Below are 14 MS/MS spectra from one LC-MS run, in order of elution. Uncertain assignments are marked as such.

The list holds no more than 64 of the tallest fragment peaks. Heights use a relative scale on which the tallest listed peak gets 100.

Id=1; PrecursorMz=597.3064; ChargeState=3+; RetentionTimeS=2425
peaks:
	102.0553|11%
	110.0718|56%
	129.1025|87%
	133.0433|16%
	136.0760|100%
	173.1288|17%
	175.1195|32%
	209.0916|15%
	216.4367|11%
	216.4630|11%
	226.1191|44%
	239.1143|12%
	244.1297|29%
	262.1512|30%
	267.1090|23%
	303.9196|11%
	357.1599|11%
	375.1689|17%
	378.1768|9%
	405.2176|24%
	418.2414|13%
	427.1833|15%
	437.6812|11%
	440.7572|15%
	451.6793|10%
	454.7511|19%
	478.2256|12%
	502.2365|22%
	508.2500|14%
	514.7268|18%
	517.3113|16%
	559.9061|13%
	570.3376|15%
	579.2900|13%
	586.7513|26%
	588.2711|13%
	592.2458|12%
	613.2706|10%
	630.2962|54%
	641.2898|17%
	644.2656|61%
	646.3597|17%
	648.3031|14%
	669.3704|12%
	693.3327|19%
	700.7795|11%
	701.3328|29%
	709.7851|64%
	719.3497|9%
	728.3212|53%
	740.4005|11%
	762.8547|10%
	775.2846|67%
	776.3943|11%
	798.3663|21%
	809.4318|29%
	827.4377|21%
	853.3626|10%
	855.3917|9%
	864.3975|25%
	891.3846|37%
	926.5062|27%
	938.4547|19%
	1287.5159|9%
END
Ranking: none found
Precursor neutral mass: 1788.897 Da

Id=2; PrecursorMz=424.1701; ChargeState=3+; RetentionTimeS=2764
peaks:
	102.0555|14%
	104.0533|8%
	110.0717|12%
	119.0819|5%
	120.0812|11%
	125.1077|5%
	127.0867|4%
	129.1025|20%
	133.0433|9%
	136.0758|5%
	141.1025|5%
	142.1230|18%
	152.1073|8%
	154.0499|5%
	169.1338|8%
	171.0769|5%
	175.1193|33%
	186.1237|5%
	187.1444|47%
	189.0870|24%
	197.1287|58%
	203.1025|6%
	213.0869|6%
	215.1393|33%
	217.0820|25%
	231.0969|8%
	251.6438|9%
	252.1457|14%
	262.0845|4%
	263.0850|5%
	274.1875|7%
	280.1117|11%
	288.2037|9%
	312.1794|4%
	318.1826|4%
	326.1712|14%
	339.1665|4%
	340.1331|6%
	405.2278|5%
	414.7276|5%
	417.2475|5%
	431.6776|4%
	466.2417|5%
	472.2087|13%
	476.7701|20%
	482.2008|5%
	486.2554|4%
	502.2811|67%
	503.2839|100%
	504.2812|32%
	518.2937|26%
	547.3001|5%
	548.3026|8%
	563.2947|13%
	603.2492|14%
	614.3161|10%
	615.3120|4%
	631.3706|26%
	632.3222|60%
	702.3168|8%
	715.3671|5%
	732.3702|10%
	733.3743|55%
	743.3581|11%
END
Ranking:
* C[+57.0215]FTC[+57.0215]VMC[+57.0215]HR (90%)
Precursor mass error: +0.7 ppm
Protein match: Lipoma-preferred partner homolog (Lpp, Q8BFW7)
Precursor neutral mass: 1269.488 Da
Cleavage: one end was not made by the enzyme
Peak identities:
175.1193 y1 +R
312.1794 y2 +H
472.2087 y3 +C[+57.0215]
603.2492 y4 +M
702.3168 y5 +V
431.6776 y6^2 +C[+57.0215]
482.2008 y7^2 +T
133.0433 a1
280.1117 a2
104.0533 immonium M
110.0717 immonium H
120.0812 immonium F

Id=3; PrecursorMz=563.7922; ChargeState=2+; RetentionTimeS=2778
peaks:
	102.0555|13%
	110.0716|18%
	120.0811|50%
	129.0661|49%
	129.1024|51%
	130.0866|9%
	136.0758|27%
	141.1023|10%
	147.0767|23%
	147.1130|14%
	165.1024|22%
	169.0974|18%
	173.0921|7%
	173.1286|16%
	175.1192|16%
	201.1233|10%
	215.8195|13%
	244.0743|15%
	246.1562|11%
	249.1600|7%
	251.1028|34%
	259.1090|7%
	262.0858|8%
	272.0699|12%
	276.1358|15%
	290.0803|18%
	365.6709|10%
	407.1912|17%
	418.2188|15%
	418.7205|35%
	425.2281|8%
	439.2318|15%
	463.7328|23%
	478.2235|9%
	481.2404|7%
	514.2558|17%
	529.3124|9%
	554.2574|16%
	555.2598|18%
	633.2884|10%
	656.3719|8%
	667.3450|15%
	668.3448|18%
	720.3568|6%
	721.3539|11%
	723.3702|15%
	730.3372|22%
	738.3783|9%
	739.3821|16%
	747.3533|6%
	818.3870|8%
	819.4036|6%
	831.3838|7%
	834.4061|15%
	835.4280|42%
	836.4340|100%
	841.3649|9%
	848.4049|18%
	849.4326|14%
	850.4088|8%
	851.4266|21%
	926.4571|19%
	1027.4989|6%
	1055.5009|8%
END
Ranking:
* VTLT[-18.0106]PEEEAR (75%)
* VT[-18.0106]LTPEEEAR (5%)
* something unlisted (20%)
Too few site-determining ions to place the modification firmly.
Precursor neutral mass: 1125.570 Da
Peak identities for the first candidate:
175.1192 y1 +R
246.1562 y2 +A
633.2884 y5 +EEE
730.3372 y6 +P
365.6709 y6^2
407.1912 y7^2 +T[-18.0106]
926.4571 y8 +L
463.7328 y8^2
1027.4989 y9 +T
514.2558 y9^2
201.1233 b2 +VT
173.1286 a2
102.0555 immonium E

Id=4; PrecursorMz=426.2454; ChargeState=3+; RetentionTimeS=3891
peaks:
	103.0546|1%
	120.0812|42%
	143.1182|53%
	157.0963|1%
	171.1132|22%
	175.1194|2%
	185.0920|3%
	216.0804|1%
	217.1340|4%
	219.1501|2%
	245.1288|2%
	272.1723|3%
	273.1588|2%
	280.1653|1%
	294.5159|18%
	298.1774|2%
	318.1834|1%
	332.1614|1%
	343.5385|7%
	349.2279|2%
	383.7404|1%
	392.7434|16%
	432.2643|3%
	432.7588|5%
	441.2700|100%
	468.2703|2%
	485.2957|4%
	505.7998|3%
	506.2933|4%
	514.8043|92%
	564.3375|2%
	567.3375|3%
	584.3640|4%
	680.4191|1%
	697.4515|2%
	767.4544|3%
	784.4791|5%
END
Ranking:
* M[+15.9949]KASGTVRRPR selected as M+2 (75%)
* something unlisted (25%)
Precursor neutral mass: 1275.714 Da (M+2 peak)
Peak identities:
175.1194 y1 +R
272.1723 y2 +P
584.3640 y4 +RR
784.4791 y6 +TV
392.7434 y6^2
564.3375 y10^2
567.3375 y4-17
767.4544 y6-17
383.7404 y6-18^2

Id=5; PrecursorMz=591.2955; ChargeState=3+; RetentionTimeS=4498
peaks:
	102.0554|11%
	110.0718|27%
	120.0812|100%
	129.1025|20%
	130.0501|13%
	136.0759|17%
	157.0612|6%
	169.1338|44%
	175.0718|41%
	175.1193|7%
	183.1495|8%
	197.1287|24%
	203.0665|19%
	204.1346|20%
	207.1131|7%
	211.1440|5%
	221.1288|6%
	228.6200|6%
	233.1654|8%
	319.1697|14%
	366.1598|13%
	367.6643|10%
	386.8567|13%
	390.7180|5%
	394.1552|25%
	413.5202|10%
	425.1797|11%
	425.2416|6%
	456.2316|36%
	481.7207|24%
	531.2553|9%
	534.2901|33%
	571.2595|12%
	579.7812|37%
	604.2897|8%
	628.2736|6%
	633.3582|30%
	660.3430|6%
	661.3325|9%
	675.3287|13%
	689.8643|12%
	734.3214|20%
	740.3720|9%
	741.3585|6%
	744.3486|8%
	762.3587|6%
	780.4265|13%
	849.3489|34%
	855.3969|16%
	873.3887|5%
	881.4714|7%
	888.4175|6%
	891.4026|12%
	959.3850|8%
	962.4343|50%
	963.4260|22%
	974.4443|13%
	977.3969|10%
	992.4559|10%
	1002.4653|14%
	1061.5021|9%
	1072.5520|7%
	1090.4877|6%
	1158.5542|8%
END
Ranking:
* C[+39.9949]LHPLASETFVSKDGK (70%)
* something unlisted (30%)
Precursor neutral mass: 1770.865 Da
Peak identities:
204.1346 y2 +GK
534.2901 y5 +SKD
633.3582 y6 +V
780.4265 y7 +F
390.7180 y7^2
881.4714 y8 +T
689.8643 y13^2
394.1552 b3 +C[+39.9949]LH
604.2897 b5 +PL
675.3287 b6 +A
762.3587 b7 +S
891.4026 b8 +E
992.4559 b9 +T
129.1025 y1-18
744.3486 b7-18
873.3887 b8-18
974.4443 b9-18
366.1598 a3
102.0554 immonium E
110.0718 immonium H
120.0812 immonium F

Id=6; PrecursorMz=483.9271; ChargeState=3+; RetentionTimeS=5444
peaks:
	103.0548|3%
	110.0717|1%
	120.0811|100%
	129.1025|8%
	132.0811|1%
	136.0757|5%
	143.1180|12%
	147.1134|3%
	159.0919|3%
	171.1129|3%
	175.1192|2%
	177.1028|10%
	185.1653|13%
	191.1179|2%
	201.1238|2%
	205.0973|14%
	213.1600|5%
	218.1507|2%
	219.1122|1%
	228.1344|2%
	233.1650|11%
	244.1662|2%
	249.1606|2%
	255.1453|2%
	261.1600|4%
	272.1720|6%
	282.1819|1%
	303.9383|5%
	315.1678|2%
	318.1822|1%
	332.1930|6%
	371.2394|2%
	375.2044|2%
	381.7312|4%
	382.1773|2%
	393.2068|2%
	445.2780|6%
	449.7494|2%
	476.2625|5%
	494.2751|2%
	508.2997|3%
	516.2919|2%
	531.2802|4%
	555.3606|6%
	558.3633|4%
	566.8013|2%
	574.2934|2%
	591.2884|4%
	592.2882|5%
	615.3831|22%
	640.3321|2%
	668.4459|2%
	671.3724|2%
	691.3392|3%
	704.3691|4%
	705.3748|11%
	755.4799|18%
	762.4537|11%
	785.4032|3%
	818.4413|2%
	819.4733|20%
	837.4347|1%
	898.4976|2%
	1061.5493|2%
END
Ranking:
* GIFAYLNYHVPR (99%)
Precursor mass error: +2.1 ppm
Protein match: Glutamine--fructose-6-phosphate aminotransferase [isomerizing] 1 (Gfpt1, P47856)
Precursor neutral mass: 1448.759 Da
Cleavage: one end was not made by the enzyme
Peak identities:
175.1192 y1 +R
272.1720 y2 +P
371.2394 y3 +V
508.2997 y4 +H
671.3724 y5 +Y
785.4032 y6 +N
393.2068 y6^2
898.4976 y7 +L
449.7494 y7^2
1061.5493 y8 +Y
531.2802 y8^2
566.8013 y9^2 +A
640.3321 y10^2 +F
171.1129 b2 +GI
318.1822 b3 +F
255.1453 y2-17
143.1180 a2
382.1773 int. FAY
110.0717 immonium H
120.0811 immonium F
136.0757 immonium Y

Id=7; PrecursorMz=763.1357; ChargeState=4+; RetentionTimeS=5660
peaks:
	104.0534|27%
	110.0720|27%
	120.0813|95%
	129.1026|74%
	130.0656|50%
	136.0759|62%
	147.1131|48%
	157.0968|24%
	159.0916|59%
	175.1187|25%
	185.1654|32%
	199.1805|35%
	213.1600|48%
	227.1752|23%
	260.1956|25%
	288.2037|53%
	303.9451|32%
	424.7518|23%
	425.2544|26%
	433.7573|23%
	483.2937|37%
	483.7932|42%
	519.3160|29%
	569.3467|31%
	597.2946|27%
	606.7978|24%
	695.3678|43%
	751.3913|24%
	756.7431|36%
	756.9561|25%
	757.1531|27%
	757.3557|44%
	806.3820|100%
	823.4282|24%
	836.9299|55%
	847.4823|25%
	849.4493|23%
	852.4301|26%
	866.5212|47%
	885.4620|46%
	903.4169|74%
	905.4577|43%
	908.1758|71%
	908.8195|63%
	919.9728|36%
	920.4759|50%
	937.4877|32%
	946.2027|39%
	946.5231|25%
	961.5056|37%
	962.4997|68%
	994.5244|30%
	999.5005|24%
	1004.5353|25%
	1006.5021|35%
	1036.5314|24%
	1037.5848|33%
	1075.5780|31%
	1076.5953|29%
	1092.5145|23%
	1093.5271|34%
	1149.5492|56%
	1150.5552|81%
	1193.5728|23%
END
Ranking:
* SSLVHLLC[+57.0215]HNQVLGNPSWTVGC[+57.0215]SVDIR selected as M+1 (90%)
Protein match: Rab-like protein 3 (Rabl3, Q9D4V7)
Precursor neutral mass: 3048.514 Da (M+1 peak)
Peak identities:
175.1187 y1 +R
288.2037 y2 +I
806.3820 y7
905.4577 y8 +V
1006.5021 y9 +T
751.3913 b13^2
836.9299 b15^2 +GN
885.4620 b16^2 +P
919.9728 b17-18^2
920.4759 b17-17^2
110.0720 immonium H
159.0916 immonium W

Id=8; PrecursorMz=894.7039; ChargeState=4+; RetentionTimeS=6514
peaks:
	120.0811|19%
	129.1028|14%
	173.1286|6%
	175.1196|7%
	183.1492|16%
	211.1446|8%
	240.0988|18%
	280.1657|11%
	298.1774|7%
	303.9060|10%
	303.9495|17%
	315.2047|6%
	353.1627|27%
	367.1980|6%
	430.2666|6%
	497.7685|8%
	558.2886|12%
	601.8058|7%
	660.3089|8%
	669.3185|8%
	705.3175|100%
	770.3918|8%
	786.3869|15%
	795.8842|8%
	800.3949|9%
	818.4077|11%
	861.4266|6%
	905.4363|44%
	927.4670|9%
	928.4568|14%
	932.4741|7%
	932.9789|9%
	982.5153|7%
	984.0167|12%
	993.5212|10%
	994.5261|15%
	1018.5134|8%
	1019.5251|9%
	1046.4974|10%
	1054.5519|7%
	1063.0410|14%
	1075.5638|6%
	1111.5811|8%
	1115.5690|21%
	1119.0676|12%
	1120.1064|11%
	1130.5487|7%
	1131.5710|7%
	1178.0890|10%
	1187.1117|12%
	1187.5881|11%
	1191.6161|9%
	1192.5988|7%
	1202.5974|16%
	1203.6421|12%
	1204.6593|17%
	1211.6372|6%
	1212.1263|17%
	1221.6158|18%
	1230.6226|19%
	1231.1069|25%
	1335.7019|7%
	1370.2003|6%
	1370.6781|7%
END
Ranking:
* IKGC[+57.0215]PTEPYFGSLSALVSQHSISPISLPC[+57.0215]C[+57.0215]LR selected as M+1 (99%)
Protein match: Tensin-2 (Tns2, Q8CGB6)
Precursor neutral mass: 3574.786 Da (M+1 peak)
Peak identities:
175.1196 y1 +R
705.3175 y5
353.1627 y5^2
818.4077 y6 +L
905.4363 y7 +S
1018.5134 y8 +I
1115.5690 y9 +P
558.2886 y9^2
1202.5974 y10 +S
601.8058 y10^2
770.3918 y13^2 +HSI
927.4670 y16^2 +VSQ
984.0167 y17^2 +L
1019.5251 y18^2 +A
1063.0410 y19^2 +S
1191.6161 y22^2 +GSL
786.3869 b7
1046.4974 b9 +PY
669.3185 b12^2 +FGS
861.4266 b16^2
1130.5487 b21^2
1187.1117 b22^2 +I
1230.6226 b23^2 +S
1335.7019 b25^2 +PI
1054.5519 y19-17^2
660.3089 b12-18^2
795.8842 b15-18^2
1178.0890 b22-18^2
1221.6158 b23-18^2
1370.2003 b26-18^2
1370.6781 b26-17^2
183.1492 int. PI-28
211.1446 int. PI
280.1657 int. ISP-18
298.1774 int. ISP
120.0811 immonium F

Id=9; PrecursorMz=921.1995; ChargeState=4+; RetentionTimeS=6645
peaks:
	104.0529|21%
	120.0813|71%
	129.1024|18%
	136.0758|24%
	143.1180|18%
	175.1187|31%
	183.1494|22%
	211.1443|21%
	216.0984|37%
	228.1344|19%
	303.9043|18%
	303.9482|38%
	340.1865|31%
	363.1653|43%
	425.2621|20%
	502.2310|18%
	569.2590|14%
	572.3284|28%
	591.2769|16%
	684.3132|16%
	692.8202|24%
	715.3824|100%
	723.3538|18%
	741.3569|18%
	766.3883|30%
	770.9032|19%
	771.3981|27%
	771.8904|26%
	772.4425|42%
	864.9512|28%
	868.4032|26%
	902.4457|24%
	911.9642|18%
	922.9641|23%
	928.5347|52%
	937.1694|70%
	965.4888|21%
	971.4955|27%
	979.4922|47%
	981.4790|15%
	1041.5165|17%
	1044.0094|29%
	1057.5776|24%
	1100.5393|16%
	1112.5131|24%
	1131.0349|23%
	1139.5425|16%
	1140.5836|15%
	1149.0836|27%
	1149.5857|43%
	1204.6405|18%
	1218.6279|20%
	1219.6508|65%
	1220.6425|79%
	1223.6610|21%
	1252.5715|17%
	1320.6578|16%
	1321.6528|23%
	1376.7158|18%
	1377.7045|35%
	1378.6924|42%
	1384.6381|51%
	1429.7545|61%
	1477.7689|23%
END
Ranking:
* GMNALHVLEM[+15.9949]SANPLENN[+0.9840]GIEPGAFEGVTVFHIR selected as M+1 (80%)
* GMNALHVLEM[+15.9949]SANPLEN[+0.9840]NGIEPGAFEGVTVFHIR selected as M+1 (10%)
Protein match: Asporin (Aspn, Q99MQ4)
Precursor neutral mass: 3680.769 Da (M+1 peak)
Peak identities for the first candidate:
175.1187 y1 +R
425.2621 y3 +HI
572.3284 y4 +F
772.4425 y6 +TV
928.5347 y8 +GV
1057.5776 y9 +E
1204.6405 y10 +F
1429.7545 y13 +PGA
715.3824 y13^2
864.9512 y16^2 +GIE
979.4922 y18^2 +NN[+0.9840]
1044.0094 y19^2 +E
1100.5393 y20^2 +L
1149.0836 y21^2 +P
766.3883 y21^3
723.3538 b7
965.4888 b9 +LE
1112.5131 b10 +M[+15.9949]
1384.6381 b13 +SAN
692.8202 b13^2
770.9032 y14-18^2
771.3981 y14-17^2
591.2769 b11-18^2
1252.5715 b12-18
684.3132 b13-17^2
183.1494 int. PL-28
211.1443 int. PL
340.1865 int. PLE
502.2310 int. PGAFE
569.2590 int. PLENN[+0.9840]
104.0529 immonium M
120.0813 immonium F
1149.5857 y21^2 isotope

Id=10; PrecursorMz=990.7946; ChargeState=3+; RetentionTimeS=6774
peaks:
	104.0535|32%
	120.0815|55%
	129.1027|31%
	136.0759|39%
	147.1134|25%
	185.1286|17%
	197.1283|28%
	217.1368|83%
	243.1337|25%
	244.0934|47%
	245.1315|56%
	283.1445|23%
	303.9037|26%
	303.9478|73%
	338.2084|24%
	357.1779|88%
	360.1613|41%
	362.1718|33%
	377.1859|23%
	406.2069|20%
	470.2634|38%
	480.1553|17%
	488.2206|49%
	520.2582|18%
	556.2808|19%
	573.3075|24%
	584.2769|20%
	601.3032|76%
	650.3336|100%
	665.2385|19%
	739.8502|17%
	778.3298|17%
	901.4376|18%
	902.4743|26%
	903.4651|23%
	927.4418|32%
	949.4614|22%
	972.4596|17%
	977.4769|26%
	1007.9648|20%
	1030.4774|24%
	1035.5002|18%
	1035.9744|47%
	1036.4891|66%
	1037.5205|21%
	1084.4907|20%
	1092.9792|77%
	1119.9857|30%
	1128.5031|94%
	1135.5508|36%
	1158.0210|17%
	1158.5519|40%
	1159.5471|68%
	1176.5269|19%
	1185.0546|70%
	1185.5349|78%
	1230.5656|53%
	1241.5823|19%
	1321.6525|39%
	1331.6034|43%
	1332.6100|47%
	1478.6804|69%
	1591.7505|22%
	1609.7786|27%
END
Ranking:
* MLDQLLANGC[+57.0215]FDIFTAEENHPFC[+57.0215]VK selected as M+1 (99%)
Protein match: Tubulin-specific chaperone D (Tbcd, Q8BYA0)
Precursor neutral mass: 2969.362 Da (M+1 peak)
Peak identities:
147.1134 y1 +K
406.2069 y3 +C[+57.0215]V
650.3336 y5 +PF
901.4376 y7 +NH
1030.4774 y8 +E
1230.5656 y10 +AE
1331.6034 y11 +T
1478.6804 y12 +F
739.8502 y12^2
1591.7505 y13 +I
927.4418 y15^2 +FD
1035.9744 y17^2 +GC[+57.0215]
1092.9792 y18^2 +N
1128.5031 y19^2 +A
1185.0546 y20^2 +L
1241.5823 y21^2 +L
245.1315 b2 +ML
360.1613 b3 +D
488.2206 b4 +Q
601.3032 b5 +L
129.1027 y1-18
1119.9857 y19-17^2
1176.5269 y20-17^2
584.2769 b5-17
217.1368 a2
573.3075 a5
185.1286 int. LA
244.0934 int. DQ
357.1779 int. LDQ
470.2634 int. LDQL
480.1553 int. GC[+57.0215]FD
104.0535 immonium M
120.0815 immonium F
1332.6100 y11 isotope

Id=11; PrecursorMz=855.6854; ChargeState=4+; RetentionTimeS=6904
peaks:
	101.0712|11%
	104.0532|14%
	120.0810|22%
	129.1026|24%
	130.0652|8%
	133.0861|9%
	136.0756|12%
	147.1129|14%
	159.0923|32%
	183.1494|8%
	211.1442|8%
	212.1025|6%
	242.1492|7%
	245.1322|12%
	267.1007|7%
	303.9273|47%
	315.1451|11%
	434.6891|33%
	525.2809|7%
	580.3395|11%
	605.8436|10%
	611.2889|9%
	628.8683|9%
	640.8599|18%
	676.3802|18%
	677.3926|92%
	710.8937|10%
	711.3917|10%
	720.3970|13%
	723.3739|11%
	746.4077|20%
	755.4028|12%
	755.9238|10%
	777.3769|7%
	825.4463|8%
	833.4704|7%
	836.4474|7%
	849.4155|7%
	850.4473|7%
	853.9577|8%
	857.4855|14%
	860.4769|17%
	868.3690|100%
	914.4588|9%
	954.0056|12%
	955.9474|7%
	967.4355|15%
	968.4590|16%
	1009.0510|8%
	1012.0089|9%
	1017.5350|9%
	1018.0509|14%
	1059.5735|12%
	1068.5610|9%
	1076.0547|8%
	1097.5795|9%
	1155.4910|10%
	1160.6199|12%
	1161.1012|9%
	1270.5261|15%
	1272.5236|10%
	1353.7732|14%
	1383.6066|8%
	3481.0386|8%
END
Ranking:
* MKYPHIVVGALAASAPIWQLDGMVPC[+57.0215]GEFMK selected as M+3 (85%)
* something unlisted (15%)
Protein match: Lysosomal Pro-X carboxypeptidase (Prcp, Q7TMR0)
Precursor neutral mass: 3418.712 Da (M+3 peak)
Peak identities:
147.1129 y1 +K
611.2889 y5
868.3690 y7 +PC[+57.0215]
434.6891 y7^2
967.4355 y8 +V
1155.4910 y10 +GM
1270.5261 y11 +D
1383.6066 y12 +L
212.1025 b3^2 +MKY
640.8599 b12^2
676.3802 b13^2 +A
755.4028 b15^2 +SA
860.4769 b17^2 +PI
1017.5350 b19^2 +WQ
850.4473 b24^3
129.1026 y1-18
710.8937 b14-18^2
711.3917 b14-17^2
746.4077 b15-18^2
1009.0510 b19-17^2
183.1494 int. PI-28
211.1442 int. PI
242.1492 int. QL
315.1451 int. WQ
525.2809 int. PIWQ
101.0712 immonium Q
104.0532 immonium M
120.0810 immonium F
136.0756 immonium Y
159.0923 immonium W

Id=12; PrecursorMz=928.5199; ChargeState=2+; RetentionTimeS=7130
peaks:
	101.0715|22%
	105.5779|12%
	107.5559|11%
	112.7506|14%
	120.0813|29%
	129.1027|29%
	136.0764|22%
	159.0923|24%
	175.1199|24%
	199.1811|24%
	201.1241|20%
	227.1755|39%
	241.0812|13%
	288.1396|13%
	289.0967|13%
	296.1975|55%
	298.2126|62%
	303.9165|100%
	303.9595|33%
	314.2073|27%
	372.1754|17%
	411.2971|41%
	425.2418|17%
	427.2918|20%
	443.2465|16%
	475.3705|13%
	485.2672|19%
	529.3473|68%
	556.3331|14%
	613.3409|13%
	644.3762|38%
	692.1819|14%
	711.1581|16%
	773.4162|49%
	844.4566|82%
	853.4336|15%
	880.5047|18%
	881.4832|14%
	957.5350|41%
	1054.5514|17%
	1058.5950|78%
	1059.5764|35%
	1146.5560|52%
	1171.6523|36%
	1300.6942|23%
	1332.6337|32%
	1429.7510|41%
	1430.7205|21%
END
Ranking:
* LSLLEELTLAEN[+0.9840]QLLR (98%)
Precursor mass error: -2.7 ppm
Protein match: Mimecan (Ogn, Q62000)
Precursor neutral mass: 1855.025 Da
Peak identities:
175.1199 y1 +R
529.3473 y4 +QLL
644.3762 y5 +N[+0.9840]
773.4162 y6 +E
844.4566 y7 +A
957.5350 y8 +L
1058.5950 y9 +T
1171.6523 y10 +L
1300.6942 y11 +E
1429.7510 y12 +E
201.1241 b2 +LS
314.2073 b3 +L
427.2918 b4 +L
556.3331 b5 +E
296.1975 b3-18
881.4832 b8-18
199.1811 int. LL-28
227.1755 int. LL
372.1754 int. LEE
101.0715 immonium Q

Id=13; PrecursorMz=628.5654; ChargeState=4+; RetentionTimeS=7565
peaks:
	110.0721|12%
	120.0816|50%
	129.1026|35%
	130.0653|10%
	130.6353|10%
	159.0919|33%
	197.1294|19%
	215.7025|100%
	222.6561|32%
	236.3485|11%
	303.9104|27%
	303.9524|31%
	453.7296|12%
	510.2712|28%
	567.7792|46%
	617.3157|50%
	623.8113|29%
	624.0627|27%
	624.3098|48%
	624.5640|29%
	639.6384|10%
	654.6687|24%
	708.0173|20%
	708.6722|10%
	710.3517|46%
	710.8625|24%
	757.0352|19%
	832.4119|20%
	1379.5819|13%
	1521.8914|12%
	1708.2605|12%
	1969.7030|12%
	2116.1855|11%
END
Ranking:
* QLFC[+57.0215]WLDKWVDLTMDDIRR selected as M+1 (98%)
Protein match: Phosphatidylinositol transfer protein alpha isoform (Pitpna, P53810)
Precursor neutral mass: 2510.232 Da (M+1 peak)
Peak identities:
222.6561 y3^2 +IRR
453.7296 y7^2
510.2712 y8^2 +L
567.7792 y9^2 +D
617.3157 y10^2 +V
710.3517 y11^2 +W
654.6687 y15^3
708.0173 y16^3 +C[+57.0215]
757.0352 y17^3 +F
623.8113 precursor-18^4
624.0627 precursor-17^4
120.0816 immonium F
159.0919 immonium W
624.3098 precursor-17^4 isotope
624.5640 precursor-17^4 2nd isotope

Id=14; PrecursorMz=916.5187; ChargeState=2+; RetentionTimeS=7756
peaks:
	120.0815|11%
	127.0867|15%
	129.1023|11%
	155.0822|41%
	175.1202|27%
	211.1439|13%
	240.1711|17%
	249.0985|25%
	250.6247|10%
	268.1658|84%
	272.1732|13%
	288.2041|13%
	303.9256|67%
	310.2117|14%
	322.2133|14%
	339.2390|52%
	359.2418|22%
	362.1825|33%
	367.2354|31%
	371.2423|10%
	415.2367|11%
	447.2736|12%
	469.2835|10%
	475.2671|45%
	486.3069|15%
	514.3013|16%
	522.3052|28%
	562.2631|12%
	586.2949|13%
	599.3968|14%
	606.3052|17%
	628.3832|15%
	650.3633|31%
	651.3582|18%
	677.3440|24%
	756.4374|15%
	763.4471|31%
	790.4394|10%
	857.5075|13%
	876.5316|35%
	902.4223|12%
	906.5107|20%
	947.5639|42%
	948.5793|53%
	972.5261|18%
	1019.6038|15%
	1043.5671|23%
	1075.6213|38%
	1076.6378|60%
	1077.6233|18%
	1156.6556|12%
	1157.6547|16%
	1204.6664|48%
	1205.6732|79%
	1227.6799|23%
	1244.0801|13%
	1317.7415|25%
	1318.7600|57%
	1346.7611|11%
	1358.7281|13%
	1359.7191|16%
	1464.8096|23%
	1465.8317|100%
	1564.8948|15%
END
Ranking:
* GPLVFLEQ[+0.9840]ALIQYALR (25%)
* GPLVFLEQALIQYALR selected as M+1 (15%)
* something unlisted (60%)
Either deamidation, or the instrument picked a heavier isotope.
Precursor neutral mass: 1831.023 Da
Peak identities for the first candidate:
175.1202 y1 +R
288.2041 y2 +L
359.2418 y3 +A
522.3052 y4 +Y
650.3633 y5 +Q
763.4471 y6 +I
876.5316 y7 +L
947.5639 y8 +A
1205.6732 y10 +EQ[+0.9840]
1318.7600 y11 +L
1465.8317 y12 +F
1564.8948 y13 +V
155.0822 b2 +GP
268.1658 b3 +L
367.2354 b4 +V
514.3013 b5 +F
756.4374 b7 +LE
651.3582 y11-17^2
127.0867 a2
240.1711 a3
339.2390 a4
486.3069 a5
211.1439 int. PL
310.2117 int. PLV
120.0815 immonium F

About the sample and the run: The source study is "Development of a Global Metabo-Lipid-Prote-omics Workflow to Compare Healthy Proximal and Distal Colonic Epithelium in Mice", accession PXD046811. Taxonomy: Mus musculus. Sample details: genotype: wild type; health: healthy. Digestion of the proteins employed trypsin. Data were collected with HCD fragmentation on Q Exactive HF-X.